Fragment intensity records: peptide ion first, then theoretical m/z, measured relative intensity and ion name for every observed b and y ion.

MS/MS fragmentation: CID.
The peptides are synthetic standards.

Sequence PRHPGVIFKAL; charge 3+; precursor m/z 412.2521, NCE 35
132.102 [0.08] [y1]
203.139 [0.16] [y2]
244.640 [0.04] [b4++]
254.161 [0.12] [b2]
273.151 [0.20] [b5++]
296.197 [0.10] [y5++]
322.685 [0.33] [b6++]
331.234 [0.05] [y3]
374.242 [0.13] [y7++]
379.227 [0.22] [b7++]
391.220 [1.00] [b3]
422.768 [0.94] [y8++]
452.761 [0.06] [b8++]
478.302 [0.18] [y4]
488.273 [0.08] [b4]
516.809 [0.21] [b9++]
545.294 [0.09] [b5]
552.327 [0.32] [b10++]
569.348 [0.07] [y10++]
591.386 [0.17] [y5]
644.363 [0.08] [b6]
690.455 [0.10] [y6]
747.476 [0.03] [y7]
757.447 [0.01] [b7]
904.515 [0.01] [b8]

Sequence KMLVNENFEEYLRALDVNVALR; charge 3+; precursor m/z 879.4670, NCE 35
359.240 [0.02] [y3]
373.227 [0.02] [b3]
458.309 [0.01] [y4]
472.295 [0.05] [b4]
563.838 [0.03] [y10++]
572.352 [0.02] [y5]
620.380 [0.02] [y11++]
671.420 [0.48] [y6]
699.324 [0.02] [b11++]
701.912 [0.17] [y12++]
715.381 [0.04] [b6]
755.866 [0.02] [b12++]
766.433 [0.19] [y13++]
786.447 [0.08] [y7]
829.424 [0.03] [b7]
830.954 [0.12] [y14++]
833.917 [0.04] [b13++]
869.435 [0.01] [b14++]
899.531 [0.04] [y8]
904.489 [0.13] [y15++]
925.977 [0.02] [b15++]
961.510 [0.32] [y16++]
970.568 [0.06] [y9]
976.492 [0.02] [b8]
983.491 [0.41] [b16++]
1026.031 [0.23] [y17++]
1033.025 [0.02] [b17++]
1083.053 [1.00] [y18++]
1090.046 [0.06] [b18++]
1105.535 [0.03] [b9]
1132.587 [0.69] [y19++]
1139.580 [0.03] [b19++]
1175.099 [0.04] [b20++]
1189.129 [0.93] [y20++]
1231.641 [0.05] [b21++]
1234.577 [0.04] [b10]
1254.649 [0.67] [y21++]

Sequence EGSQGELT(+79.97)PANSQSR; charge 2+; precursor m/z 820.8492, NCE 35
262.151 [0.03] [y2]
390.210 [0.05] [y3]
402.162 [0.03] [b4]
459.183 [0.02] [b5]
477.242 [0.22] [y4]
588.226 [0.06] [b6]
591.284 [0.16] [y5]
620.272 [0.04] [y11++]
662.322 [0.06] [y6]
684.301 [0.10] [y12++]
701.310 [0.11] [b7]
727.817 [0.08] [y13++]
756.328 [0.06] [y14++]
759.374 [1.00] [y7]
882.324 [0.01] [b8]
940.388 [0.33] [y8]
979.377 [0.01] [b9]
1050.414 [0.03] [b10]
1053.472 [0.18] [y9]
1164.457 [0.08] [b11]
1182.515 [0.02] [y10]
1239.536 [0.11] [y11]
1379.547 [0.01] [b13]

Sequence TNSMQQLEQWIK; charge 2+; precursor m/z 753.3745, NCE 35
216.098 [0.05] [b2]
260.197 [0.12] [y2]
303.130 [0.12] [b3]
434.170 [0.07] [b4]
446.276 [0.47] [y3]
536.793 [0.05] [y8++]
562.229 [0.14] [b5]
574.335 [0.70] [y4]
602.313 [0.04] [y9++]
645.829 [0.30] [y10++]
690.288 [0.19] [b6]
703.377 [1.00] [y5]
803.372 [0.20] [b7]
816.461 [0.65] [y6]
932.414 [0.23] [b8]
944.520 [0.69] [y7]
1060.473 [0.26] [b9]
1072.579 [0.75] [y8]
1203.619 [0.25] [y9]
1246.552 [0.28] [b10]
1290.651 [0.60] [y10]
1359.636 [0.60] [b11]

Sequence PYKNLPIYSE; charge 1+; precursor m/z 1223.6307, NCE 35
389.218 [0.08] [b3]
398.156 [0.03] [y3]
503.261 [0.05] [b4]
608.293 [0.47] [y5]
616.345 [0.83] [b5]
713.398 [0.06] [b6]
721.377 [0.23] [y6]
826.482 [0.44] [b7]
835.420 [0.07] [y7]
963.515 [0.38] [y8]
989.545 [1.00] [b8]
1076.578 [0.82] [b9]
1126.578 [0.06] [y9]

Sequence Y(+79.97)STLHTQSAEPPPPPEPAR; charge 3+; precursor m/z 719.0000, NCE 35
333.682 [0.02] [y6++]
343.209 [0.01] [y3]
382.208 [0.14] [y7++]
430.735 [0.10] [y8++]
479.261 [1.00] [y9++]
535.221 [0.02] [b9++]
543.783 [0.02] [y10++]
569.304 [0.02] [y5]
599.742 [0.09] [b10++]
648.269 [0.08] [b11++]
666.357 [0.03] [y6]
682.260 [0.01] [b5]
686.846 [0.01] [y13++]
696.795 [0.04] [b12++]
745.322 [0.01] [b13++]
763.410 [0.05] [y7]
860.462 [0.06] [y8]
955.422 [0.03] [b17++]
956.482 [0.01] [y18++]
957.515 [0.07] [y9]
1069.435 [0.02] [b9]
1198.478 [0.40] [b10]
1295.530 [0.01] [b11]